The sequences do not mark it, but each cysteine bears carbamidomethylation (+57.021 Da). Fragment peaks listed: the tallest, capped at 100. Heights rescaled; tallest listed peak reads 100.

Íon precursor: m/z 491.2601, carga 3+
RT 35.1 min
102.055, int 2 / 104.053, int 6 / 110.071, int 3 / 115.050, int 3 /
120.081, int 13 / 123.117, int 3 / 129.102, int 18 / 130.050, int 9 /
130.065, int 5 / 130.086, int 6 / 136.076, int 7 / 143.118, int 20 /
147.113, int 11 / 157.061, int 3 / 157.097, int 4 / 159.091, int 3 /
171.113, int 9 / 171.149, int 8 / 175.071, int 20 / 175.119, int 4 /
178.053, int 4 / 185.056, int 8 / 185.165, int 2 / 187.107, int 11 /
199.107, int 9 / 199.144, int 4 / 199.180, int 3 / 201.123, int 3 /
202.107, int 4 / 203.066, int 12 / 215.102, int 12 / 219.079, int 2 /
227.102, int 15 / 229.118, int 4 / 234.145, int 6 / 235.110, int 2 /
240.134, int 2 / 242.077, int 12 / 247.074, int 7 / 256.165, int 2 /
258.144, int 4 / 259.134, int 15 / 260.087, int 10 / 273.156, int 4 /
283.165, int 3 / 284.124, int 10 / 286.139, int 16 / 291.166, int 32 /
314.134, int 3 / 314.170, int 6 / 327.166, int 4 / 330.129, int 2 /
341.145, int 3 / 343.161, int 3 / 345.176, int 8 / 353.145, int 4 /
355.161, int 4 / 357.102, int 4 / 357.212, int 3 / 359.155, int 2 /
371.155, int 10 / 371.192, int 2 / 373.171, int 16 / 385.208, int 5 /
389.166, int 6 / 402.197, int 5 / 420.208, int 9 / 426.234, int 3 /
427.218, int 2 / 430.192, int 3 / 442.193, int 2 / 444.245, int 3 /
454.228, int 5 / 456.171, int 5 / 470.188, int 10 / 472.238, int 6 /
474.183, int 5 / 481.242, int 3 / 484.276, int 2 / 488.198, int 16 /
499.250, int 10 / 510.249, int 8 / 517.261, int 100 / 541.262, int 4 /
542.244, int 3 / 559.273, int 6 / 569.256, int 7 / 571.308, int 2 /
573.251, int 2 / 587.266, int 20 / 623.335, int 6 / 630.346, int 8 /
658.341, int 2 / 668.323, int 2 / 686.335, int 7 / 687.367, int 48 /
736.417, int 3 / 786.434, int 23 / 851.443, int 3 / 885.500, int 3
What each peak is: 147.113 -> y1 +K | 234.145 -> y2 +S | 291.166 -> y3 +G | 420.208 -> y4 +E | 517.261 -> y5 +P | 259.134 -> y5 2+ | 630.346 -> y6 +L | 687.367 -> y7 +G | 786.434 -> y8 +V | 885.500 -> y9 +V | 203.066 -> b2 +DS | 260.087 -> b3 +G | 373.171 -> b4 +I | 488.198 -> b5 +D | 587.266 -> b6 +V | 686.335 -> b7 +V | 129.102 -> y1-H2O | 130.086 -> y1-NH3 | 273.156 -> y3-H2O | 402.197 -> y4-H2O | 499.250 -> y5-H2O | 385.208 -> y8-NH3 2+ | 484.276 -> y10-NH3 2+ | 185.056 -> b2-H2O | 242.077 -> b3-H2O | 355.161 -> b4-H2O | 470.188 -> b5-H2O | 569.256 -> b6-H2O | 668.323 -> b7-H2O | 175.071 -> a2 | 345.176 -> a4 | 559.273 -> a6 | 658.341 -> a7 | 143.118 -> internal GI-CO | 157.097 -> internal VG | 171.113 -> internal GI | 171.149 -> internal VV-CO | 187.107 -> internal DV-CO | 199.107 -> internal PE-CO | 199.144 -> internal VV | 201.123 -> internal ID-CO | 215.102 -> internal DV | 227.102 -> internal PE | 229.118 -> internal ID | 240.134 -> internal SGI-H2O | 256.165 -> internal VVG | 258.144 -> internal SGI | 284.124 -> internal PEG | 286.139 -> internal GID | 314.170 -> internal DVV | 371.155 -> internal PEGS | 102.055 -> immonium E
Match: DSGIDVVVGLPEGSK
Match confidence: secure, 99%
PTMs: none
Monoisotopic mass: 1470.7566 Da
Mass error: +1.3 ppm
Share of listed intensity explained: 76%
Backbone bonds with an ion: 13 of 14
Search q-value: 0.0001
Organism: Acetivibrio thermocellus
Precursor neutral mass: 1470.758 Da
Residues whose order the peaks leave open: D1-S2

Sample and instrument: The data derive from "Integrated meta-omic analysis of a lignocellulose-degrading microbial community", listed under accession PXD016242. Sample details: organism: SEM1b microbial consortium (Ruminiclostridium thermocellum, Coprothermobacter proteolyticus, Methanothermobacter thermautotrophicus and others); material: cells from culture; medium: spruce cellulose medium; time: 13 h. The digestion used trypsin. Spectra were recorded on Q Exactive using HCD fragmentation.